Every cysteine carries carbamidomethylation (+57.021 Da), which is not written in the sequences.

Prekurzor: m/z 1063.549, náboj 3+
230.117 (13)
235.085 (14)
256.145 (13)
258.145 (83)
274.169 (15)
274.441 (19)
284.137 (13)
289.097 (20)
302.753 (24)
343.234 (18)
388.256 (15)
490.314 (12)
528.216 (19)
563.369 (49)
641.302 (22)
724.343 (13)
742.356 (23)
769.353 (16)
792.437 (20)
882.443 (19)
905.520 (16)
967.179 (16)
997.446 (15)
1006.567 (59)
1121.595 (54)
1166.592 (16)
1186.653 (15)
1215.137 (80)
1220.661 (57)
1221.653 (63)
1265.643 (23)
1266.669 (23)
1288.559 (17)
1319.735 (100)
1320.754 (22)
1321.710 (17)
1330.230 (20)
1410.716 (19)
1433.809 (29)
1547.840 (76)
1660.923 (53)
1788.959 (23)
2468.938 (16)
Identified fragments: y(11) 1319.735, b(3) 258.145, y(20)²⁺ 1215.137, y(13) 1547.840, y(8) 1006.567, y(10) 1220.661, y(9) 1121.595, y(14) 1660.923, y(4) 563.369, b(8)-H2O 742.356, b(7)-H2O 641.302, internal CGA 289.097, y(6) 792.437, internal PWEDLQ 769.353, y(7) 905.520, internal PW-CO 256.145, internal PW 284.137
Shortlist: {"TVGLCGATPWEDLQIDIVVDTINDFRLK": "99%"}
Modifications: only the fixed ones
Elemental formula: C142H226N36O45S
Monoisotopic mass: 3187.6224 Da
Cleavages seen: 11 of 27
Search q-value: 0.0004
Source protein: Glutathione S-transferase S1 (GstS1, P41043)
Precursor neutral mass: 3187.625 Da

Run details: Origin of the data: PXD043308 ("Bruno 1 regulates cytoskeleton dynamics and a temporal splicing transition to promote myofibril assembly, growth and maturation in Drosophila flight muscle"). Source organism: Drosophila melanogaster. Sample details: material: flight muscle. Digest: trypsin. Acquisition: HCD on Q Exactive HF.